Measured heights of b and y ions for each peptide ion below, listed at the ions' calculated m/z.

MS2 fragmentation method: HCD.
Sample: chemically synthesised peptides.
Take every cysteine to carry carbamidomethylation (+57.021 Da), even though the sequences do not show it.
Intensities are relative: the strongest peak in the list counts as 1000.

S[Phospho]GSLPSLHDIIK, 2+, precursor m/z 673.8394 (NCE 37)
[1035.62,60](y9)  [922.54,1000](y8)
[825.48,230](y7)  [738.45,130](y6)
[625.37,250](y5)  [518.31,30](y9++)
[488.31,160](y4)  [461.77,380](y8++)
[373.28,70](y3)  [312.06,120](b3)
[260.20,140](y2)  [147.11,300](y1)

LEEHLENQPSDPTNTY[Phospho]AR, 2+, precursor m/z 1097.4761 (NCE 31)
[1685.72,20](y14)  [1572.63,50](y13)
[1443.59,70](y12)  [1292.58,230](b11)
[1201.49,550](y10)  [1104.44,70](y9)
[1090.52,10](b9)  [1017.40,60](y8)
[993.46,390](b8)  [911.89,130](y15++)
[902.38,1000](y7)  [865.41,160](b7)
[751.36,200](b6)  [704.28,60](y5)
[622.32,270](b5)  [590.23,70](y4)
[509.24,280](b4)  [489.19,50](y3)
[246.16,50](y2)  [243.13,10](b2)
[175.12,80](y1)

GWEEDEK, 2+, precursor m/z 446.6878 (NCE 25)
[649.27,1000](y5)  [520.22,170](y4)
[418.18,60](y6++)  [391.18,50](y3)
[373.15,20](b3)  [276.16,120](y2)
[244.11,550](b2)  [147.11,40](y1)

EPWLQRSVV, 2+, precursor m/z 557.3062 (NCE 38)
[984.56,40](y8)  [887.51,820](y7)
[701.43,1000](y6)  [588.35,890](y5)
[492.78,30](y8++)  [460.29,340](y4)
[444.26,40](y7++)  [413.18,10](b3)
[227.10,40](b2)  [217.15,40](y2)
[118.09,150](y1)

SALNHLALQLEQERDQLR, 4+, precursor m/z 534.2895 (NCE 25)
[948.53,40](b9)  [874.97,40](y14++)
[820.47,90](b8)  [806.44,80](y13++)
[749.90,190](y12++)  [714.38,230](y11++)
[707.38,200](b7)  [683.04,220](y17+++)
[659.36,1000](y16+++)  [657.84,440](y10++)
[654.01,180](b17+++)  [636.35,40](b6)
[621.67,180](y15+++)  [616.32,30](b16+++)
[593.81,590](y9++)  [583.65,140](y14+++)
[537.27,230](y8++)  [523.26,30](b5)
[476.59,70](y11+++)  [474.77,60](b9++)
[472.75,70](y7++)  [438.90,40](y10+++)
[416.26,10](y3)  [410.74,40](b8++)
[408.72,20](y6++)  [396.21,30](y9+++)
[354.20,50](b7++)  [159.08,150](b2)

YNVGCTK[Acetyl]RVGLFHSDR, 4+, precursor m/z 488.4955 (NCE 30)
[837.43,20](y14++)  [831.41,60](y7)
[787.90,1000](y13++)  [774.39,30](y6)
[759.39,220](y12++)  [679.37,400](y11++)
[661.31,140](y5)  [628.85,130](y10++)
[596.64,40](y15+++)  [558.62,330](y14+++)
[543.79,60](y9++)  [525.60,680](y13+++)
[514.24,240](y4)  [506.59,230](y12+++)
[453.25,80](y11+++)  [419.57,10](y10+++)
[416.21,30](y7++)  [387.70,10](y6++)
[377.18,200](b3)  [331.16,110](y5++)
[290.15,20](y2)  [278.11,460](b2)
[257.62,160](y4++)  [175.12,160](y1)

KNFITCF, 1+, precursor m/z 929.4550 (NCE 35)
[801.36,20](y6)  [764.38,150](b6)
[687.32,50](y5)  [604.35,260](b5)
[540.25,60](y4)  [503.30,680](b4)
[427.16,380](y3)  [390.21,1000](b3)
[326.12,690](y2)  [243.15,640](b2)
[166.09,40](y1)

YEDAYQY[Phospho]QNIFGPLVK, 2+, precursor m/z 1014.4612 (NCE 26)
[1735.81,50](y14)  [1620.78,80](y13)
[1572.60,60](b12)  [1549.75,440](y12)
[1515.58,110](b11)  [1386.68,550](y11)
[1368.51,250](b10)  [1258.62,910](y10)
[1255.43,80](b9)  [1141.39,90](b8)
[1015.59,460](y9)  [1013.33,140](b7)
[887.53,350](y8)  [868.41,100](y14++)
[810.89,100](y13++)  [775.38,380](y12++)
[773.49,240](y7)  [770.30,180](b6)
[693.84,150](y11++)  [660.41,1000](y6)
[642.24,230](b5)  [513.34,960](y5)
[479.18,490](b4)  [456.32,330](y4)
[408.14,540](b3)  [293.11,240](b2)
[246.18,140](y2)  [147.11,130](y1)

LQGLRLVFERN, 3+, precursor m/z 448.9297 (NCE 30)
[777.43,30](y6)  [681.44,10](b6)
[664.34,20](y5)  [616.35,670](y10++)
[565.27,100](y4)  [552.32,1000](y9++)
[523.81,30](y8++)  [467.27,20](y7++)
[418.20,20](y3)  [289.16,30](y2)
[283.14,10](y4++)  [242.15,80](b2)
[133.06,10](y1)

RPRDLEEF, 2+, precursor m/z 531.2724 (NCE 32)
[905.44,290](y7)  [808.38,100](y6)
[767.42,30](b6)  [537.26,70](y4)
[525.29,160](b4)  [448.73,590](b7++)
[410.26,30](b3)  [384.21,380](b6++)
[319.69,50](b5++)  [295.13,60](y2)
[263.15,1000](b4++)  [254.16,110](b2)
[166.09,320](y1)

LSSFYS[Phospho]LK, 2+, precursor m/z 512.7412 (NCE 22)
[911.39,620](y7)  [824.36,1000](y6)
[737.33,160](y5)  [598.29,10](b5)
[590.26,170](y4)  [456.20,70](y7++)
[435.22,10](b4)  [427.20,90](y3)
[412.68,70](y6++)  [369.17,10](y5++)
[288.16,20](b3)  [260.20,40](y2)
[201.12,590](b2)  [147.11,30](y1)